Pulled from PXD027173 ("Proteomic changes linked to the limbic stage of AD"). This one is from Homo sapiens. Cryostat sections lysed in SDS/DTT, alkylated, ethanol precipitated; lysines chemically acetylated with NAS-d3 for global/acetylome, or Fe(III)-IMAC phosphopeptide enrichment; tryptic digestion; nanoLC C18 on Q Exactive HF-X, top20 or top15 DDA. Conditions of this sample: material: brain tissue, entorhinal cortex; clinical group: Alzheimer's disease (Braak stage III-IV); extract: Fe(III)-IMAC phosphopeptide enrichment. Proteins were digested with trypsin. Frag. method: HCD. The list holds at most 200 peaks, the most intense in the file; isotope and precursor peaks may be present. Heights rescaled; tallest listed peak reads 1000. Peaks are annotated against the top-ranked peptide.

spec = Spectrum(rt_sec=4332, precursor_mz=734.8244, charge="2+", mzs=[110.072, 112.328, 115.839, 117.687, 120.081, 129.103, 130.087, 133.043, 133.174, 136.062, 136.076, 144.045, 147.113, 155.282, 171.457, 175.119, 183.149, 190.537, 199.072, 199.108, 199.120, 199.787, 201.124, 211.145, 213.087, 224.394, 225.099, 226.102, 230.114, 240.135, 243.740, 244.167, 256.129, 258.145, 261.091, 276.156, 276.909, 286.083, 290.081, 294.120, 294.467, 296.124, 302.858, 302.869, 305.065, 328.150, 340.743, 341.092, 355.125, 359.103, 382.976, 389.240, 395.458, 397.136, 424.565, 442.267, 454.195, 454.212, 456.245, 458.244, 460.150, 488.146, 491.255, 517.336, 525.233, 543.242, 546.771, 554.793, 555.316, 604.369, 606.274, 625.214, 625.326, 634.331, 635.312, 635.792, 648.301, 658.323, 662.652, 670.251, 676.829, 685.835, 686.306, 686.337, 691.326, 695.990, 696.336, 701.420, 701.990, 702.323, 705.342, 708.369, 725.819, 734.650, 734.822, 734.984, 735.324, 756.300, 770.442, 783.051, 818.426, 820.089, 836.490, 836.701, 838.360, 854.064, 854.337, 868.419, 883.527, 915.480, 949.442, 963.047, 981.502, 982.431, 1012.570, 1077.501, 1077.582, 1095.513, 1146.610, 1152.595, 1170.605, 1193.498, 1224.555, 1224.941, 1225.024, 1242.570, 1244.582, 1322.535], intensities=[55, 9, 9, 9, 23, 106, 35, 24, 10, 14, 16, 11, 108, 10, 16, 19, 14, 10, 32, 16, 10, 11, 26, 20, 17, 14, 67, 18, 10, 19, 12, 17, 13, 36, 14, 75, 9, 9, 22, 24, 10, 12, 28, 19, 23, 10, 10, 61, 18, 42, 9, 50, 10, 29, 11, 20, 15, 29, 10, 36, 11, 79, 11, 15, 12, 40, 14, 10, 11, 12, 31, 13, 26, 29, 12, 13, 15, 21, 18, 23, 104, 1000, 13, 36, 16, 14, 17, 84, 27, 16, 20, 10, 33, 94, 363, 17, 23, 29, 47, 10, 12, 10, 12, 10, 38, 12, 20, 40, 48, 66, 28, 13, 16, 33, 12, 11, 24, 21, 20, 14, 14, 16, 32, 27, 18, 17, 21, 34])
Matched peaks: 147.113 [y1], 276.156 [y2], 389.240 [y3], 517.336 [y4], 604.369 [y5], 701.420 [y6], 868.419 [y7], 981.502 [y8], 491.255 [y8^2], 635.792 [y10^2], 199.072 [b2], 359.103 [b3], 488.146 [b4], 1193.498 [b10], 1322.535 [b11], 129.103 [y1-H2O], 130.087 [y1-NH3], 258.145 [y2-H2O], 770.442 [y7-H3PO4], 883.527 [y8-H3PO4], 442.267 [y8-H3PO4^2], 1012.570 [y9-H3PO4], 546.771 [y9-H2O^2], 341.092 [b3-H2O], 670.251 [b6-H3PO4], 854.337 [b8-H3PO4], 982.431 [b9-H3PO4], 1095.513 [b10-H3PO4], 1224.555 [b11-H3PO4], 460.150 [a4], 685.835 [prec-H3PO4^2], 725.819 [prec-H2O^2], 734.822 [prec^2], 290.081 [internal-C(cam)E], 555.316 [internal-PSKLE], 133.043 [imm(C(cam))], 686.337 [prec-H3PO4^2 isotope], 735.324 [prec^2 isotope]
Candidate sequences:
* (pyro)-QSC(cam)ELS(ph)PSKLEK (99%)
PTMs: cyclisation to pyroglutamate on the N-terminus, carbamidomethylation on C3 and phosphorylation on S6; Molecular formula: C58H98N15O25PS; Theoretical neutral mass: 1467.6317 Da; Matched intensity: 59%; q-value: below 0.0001; Protein: Ras GTPase-activating protein 1 (RASA1, P20936); Neutral mass: 1467.634 Da; Stretches of unproven order: Q1-S2